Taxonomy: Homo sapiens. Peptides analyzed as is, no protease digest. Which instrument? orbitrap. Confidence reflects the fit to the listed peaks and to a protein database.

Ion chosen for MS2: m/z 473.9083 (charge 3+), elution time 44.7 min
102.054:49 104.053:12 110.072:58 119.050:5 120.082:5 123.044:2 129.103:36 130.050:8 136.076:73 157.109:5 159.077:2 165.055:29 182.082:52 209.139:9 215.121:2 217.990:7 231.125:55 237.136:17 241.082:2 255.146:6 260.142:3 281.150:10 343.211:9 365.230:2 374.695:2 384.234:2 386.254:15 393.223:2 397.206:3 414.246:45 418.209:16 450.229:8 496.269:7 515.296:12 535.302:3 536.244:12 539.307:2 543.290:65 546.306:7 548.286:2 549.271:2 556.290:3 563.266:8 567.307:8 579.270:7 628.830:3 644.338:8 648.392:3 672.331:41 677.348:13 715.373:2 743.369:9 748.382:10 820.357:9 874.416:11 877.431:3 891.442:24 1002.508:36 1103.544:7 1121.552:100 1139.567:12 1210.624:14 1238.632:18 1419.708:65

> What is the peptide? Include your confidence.
  RVSAEEAMKHVY (very high, 99%)

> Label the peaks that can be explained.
{"y1+": 182.082, "y2+": 281.150, "y3+": 418.209, "y4+": 546.306, "y5+": 677.348, "y6+": 748.382, "y6++": 374.695, "y7+": 877.431, "b3+": 343.211, "b4+": 414.246, "b5+": 543.290, "b6+": 672.331, "b7+": 743.369, "b8+": 874.416, "b9+": 1002.508, "b10+": 1139.567, "b11+": 1238.632, "b10-H2O+": 1121.552, "a4+": 386.254, "a5+": 515.296, "a6+": 644.338, "a7+": 715.373, "precursor+": 1419.708, "internal SA": 159.077, "internal HV-CO": 209.139, "internal HV": 237.136, "internal MK": 260.142, "internal KHV": 365.230, "internal MKH": 397.206, "internal MKHV": 496.269, "imm(M)": 104.053, "imm(H)": 110.072, "imm(Y)": 136.076}

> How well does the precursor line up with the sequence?
Calculation gives m/z 473.9065, hence an error of +3.8 ppm.

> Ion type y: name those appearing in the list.
y1, y2, y3, y4, y5, y6 and y7.